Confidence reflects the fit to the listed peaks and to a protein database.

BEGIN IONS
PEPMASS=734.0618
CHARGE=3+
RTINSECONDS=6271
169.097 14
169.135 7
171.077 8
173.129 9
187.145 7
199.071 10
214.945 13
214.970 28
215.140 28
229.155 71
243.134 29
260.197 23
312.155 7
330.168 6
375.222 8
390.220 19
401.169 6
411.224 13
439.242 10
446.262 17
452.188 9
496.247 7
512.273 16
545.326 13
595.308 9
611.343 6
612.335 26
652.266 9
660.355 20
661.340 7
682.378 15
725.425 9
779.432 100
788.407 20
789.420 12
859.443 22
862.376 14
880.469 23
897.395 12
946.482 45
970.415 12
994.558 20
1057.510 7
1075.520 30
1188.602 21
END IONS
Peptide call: IEGVNVLTSVIESAQDVADLK
ID confidence: 99%
Molecular formula: C95H162N24O35
Precursor error: +0.1 ppm
Intensity explained: 46%
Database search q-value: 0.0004
Protein match: Cofilin/actin-depolymerizing factor homolog 1 (PFE0165w, Q8I467)
Organism: Plasmodium falciparum
Order not shown by the fragments: I1-E2, G3-V6, T8-V10, L20-K21
Assignments: a2 at 215.14; b2 at 243.13; y2 at 260.20; internal IES-H2O at 312.16; internal IES at 330.17; y3 at 375.22; internal DVAD at 401.17; y4 at 446.26; b5-NH3 at 496.25; y5 at 545.33; b6-NH3 at 595.31; b6 at 612.34; y6 at 660.36; b7 at 725.43; y7 at 788.41; y8 at 859.44; y9 at 946.48; b10-H2O at 994.56; y10-H2O at 1057.51; y10 at 1075.52; y11 at 1188.60

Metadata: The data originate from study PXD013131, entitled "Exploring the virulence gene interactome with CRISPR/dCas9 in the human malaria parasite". Origin (species): Plasmodium falciparum 3D7. Sample details: strain: 3D7. Proteins were proteolysed with trypsin. Recorded with HCD fragmentation (instrument: Q Exactive HF-X).